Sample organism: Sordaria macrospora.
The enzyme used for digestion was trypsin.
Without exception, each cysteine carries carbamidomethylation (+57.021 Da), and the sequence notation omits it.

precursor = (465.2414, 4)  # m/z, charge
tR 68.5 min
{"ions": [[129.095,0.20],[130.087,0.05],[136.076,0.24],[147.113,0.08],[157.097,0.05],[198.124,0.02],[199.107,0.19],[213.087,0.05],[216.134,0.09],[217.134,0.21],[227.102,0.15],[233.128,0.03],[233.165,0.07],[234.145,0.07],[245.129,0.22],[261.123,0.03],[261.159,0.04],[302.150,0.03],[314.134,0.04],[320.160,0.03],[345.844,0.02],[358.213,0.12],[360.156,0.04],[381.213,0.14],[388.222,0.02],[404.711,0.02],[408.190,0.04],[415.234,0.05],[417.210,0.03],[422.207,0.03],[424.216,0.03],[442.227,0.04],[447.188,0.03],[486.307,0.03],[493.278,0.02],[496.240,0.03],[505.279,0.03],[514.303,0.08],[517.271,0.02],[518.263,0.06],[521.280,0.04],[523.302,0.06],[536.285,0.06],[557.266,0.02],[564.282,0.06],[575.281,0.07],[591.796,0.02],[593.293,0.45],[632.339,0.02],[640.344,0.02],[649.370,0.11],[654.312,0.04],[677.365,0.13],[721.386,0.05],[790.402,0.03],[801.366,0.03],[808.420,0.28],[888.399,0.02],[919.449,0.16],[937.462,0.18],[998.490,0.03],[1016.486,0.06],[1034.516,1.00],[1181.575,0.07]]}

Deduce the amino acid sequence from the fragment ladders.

The neutral mass calculated from the precursor m/z 465.2414 and charge 4+ is 1856.936 Da.

From the C-terminus, the y series, with water plus one proton (19.018) as its origin:
y1 147.113: +128.095 = K
y2 234.145: +87.032 = S
y3 381.213: +147.068 = F
y4 496.240: +115.027 = D
y5 593.293: +97.053 = P
y6 721.386: +128.093 = K
y7 808.420: +87.034 = S
y8 937.462: +129.042 = E
y9 1034.516: +97.054 = P
y10 1181.575: +147.059 = F
The gap from the last y ion to the whole peptide (MH+) is 676.37, which corresponds to residues not identified by this step

Reading from the N-terminal end, the b series starts at a proton (1.007):
b? 157.097: +156.090 = tentatively R, or G + V, order unknown
b? 320.160: +163.063 = Y
b? 417.210: +97.050 = P
b? 564.282: +147.072 = F
b? 677.365: +113.083 = L/I

Sequence with mass gaps: [156.090 Da]YPFLFPESKPDFSK. L is written for L/I.

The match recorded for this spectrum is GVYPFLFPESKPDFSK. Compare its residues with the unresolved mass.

156.090 Da is GV, whose residues add up to 156.090.
Total: 1856.935 Da calculated, 1856.936 Da from the precursor.

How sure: very high
Peak identities: {"130.087": "y1-NH3", "136.076": "Imm-Y", "147.113": "y1", "157.097": "b2", "199.107": "int. PE-CO", "213.087": "int. PD", "216.134": "y2-H2O", "217.134": "int. PF-CO", "227.102": "int. PE", "233.128": "int. YP-CO", "233.165": "int. FL-CO", "234.145": "y2", "245.129": "int. PF", "261.123": "int. YP", "261.159": "int. FL", "302.150": "b3-H2O", "314.134": "int. PES", "320.160": "b3", "358.213": "int. PFL", "360.156": "int. PDF", "381.213": "y3", "404.711": "y7++", "408.190": "int. YPF", "417.210": "b4", "442.227": "int. PESK", "447.188": "int. PDFS", "496.240": "y4", "505.279": "int. PFLF", "536.285": "a5", "564.282": "b5", "575.281": "y5-H2O", "593.293": "y5", "649.370": "a6", "654.312": "int. PESKPD", "677.365": "b6", "721.386": "y6", "790.402": "y7-H2O", "808.420": "y7", "919.449": "y8-H2O", "937.462": "y8", "1034.516": "y9", "1181.575": "y10"}